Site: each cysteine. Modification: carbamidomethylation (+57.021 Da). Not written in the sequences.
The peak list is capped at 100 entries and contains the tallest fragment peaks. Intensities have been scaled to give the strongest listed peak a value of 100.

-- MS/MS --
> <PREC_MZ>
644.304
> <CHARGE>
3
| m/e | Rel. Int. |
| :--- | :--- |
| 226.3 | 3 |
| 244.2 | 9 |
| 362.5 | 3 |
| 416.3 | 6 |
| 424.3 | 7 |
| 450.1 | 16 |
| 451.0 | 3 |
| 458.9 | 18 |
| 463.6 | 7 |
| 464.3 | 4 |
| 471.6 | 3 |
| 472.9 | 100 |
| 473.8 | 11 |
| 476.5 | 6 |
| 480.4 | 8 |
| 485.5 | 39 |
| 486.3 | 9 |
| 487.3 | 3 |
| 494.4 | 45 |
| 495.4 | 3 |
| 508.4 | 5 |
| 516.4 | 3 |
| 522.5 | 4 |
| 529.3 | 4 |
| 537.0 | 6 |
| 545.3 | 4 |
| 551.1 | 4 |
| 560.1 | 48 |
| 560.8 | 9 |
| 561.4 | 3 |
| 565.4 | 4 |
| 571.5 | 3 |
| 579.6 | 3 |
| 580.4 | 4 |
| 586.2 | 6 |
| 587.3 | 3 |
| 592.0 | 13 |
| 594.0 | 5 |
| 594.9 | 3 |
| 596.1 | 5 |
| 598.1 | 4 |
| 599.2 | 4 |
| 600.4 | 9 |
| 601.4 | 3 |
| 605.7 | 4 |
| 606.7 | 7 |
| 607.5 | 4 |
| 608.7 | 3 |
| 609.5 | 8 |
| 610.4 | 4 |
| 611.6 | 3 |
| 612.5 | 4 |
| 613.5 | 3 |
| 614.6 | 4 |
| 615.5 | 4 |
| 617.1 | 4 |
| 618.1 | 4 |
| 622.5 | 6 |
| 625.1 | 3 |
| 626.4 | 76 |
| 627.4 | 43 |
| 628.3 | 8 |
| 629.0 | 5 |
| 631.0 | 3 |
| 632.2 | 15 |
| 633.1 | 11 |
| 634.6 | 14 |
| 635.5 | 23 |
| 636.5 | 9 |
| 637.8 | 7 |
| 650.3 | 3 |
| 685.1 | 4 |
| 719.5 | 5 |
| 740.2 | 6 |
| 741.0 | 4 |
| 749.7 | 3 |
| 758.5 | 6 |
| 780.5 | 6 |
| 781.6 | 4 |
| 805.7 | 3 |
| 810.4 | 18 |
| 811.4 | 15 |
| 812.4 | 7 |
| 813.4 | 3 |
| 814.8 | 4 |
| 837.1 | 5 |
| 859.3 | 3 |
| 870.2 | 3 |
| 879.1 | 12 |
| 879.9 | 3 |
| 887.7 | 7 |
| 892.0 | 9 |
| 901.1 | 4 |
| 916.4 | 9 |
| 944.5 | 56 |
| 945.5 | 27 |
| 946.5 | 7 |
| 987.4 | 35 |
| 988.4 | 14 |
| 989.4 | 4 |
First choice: RDTNSGGGGGGAPQSSELQR
Estimated probability: 0.99
Elemental formula: C74H123N29O32
Explained intensity: 39%
Measured neutral mass: 1929.890 Da
Order not fixed by the main ion series: R1-G10, P13-Q14, L18-R20
Ions assigned:
244.2 b4++ or a2
416.3 y3
458.9 b11++
472.9 y8++
485.5 b12-H2O++
494.4 b12++
545.3 y4
632.2 y5
719.5 y6
859.3 b10
879.1 b19++ or y19-H2O++
916.4 b11
944.5 y8
945.5 y8 isotope
987.4 b12
988.4 b12 isotope

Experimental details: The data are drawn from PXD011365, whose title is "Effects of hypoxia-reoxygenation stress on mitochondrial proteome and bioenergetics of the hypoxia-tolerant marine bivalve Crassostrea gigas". The sample analysed here came from Magallana gigas. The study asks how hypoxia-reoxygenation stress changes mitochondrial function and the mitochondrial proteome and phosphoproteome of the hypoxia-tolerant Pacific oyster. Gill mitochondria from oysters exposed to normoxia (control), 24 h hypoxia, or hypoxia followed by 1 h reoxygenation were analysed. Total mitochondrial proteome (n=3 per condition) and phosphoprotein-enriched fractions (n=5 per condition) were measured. Experimental condition: material: gill mitochondria; extract: phosphoprotein-enriched mitochondrial proteins. The digestion used trypsin. MS2 resolution: low (0.5 m/z tolerance).